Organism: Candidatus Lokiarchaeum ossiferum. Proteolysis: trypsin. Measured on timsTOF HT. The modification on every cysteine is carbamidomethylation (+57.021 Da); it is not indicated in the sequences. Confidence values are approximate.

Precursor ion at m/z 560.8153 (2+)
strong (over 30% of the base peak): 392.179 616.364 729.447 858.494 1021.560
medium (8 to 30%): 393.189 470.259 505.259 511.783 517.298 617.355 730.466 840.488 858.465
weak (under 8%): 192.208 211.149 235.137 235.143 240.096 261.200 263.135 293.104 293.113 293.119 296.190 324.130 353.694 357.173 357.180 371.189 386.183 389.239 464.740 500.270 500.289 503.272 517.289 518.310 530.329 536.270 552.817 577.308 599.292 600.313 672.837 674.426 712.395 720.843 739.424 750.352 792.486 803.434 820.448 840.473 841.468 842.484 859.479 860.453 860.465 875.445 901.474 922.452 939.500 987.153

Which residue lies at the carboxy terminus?
K (lysine).

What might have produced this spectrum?
VYEIVQELK
Certainty: 99%

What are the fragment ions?
389.239: y3, 517.298: y4, 616.364: y5, 729.447: y6, 858.494: y7, 1021.560: y8, 263.135: b2, 392.179: b3, 505.259: b4, 500.270: y4-NH3, 840.488: y7-H2O, 841.468: y7-NH3, 235.143: a2, 293.113: internal YE, 357.173: internal VQE, 371.189: internal QEL, 470.259: internal EIVQ

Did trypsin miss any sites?
No site was missed.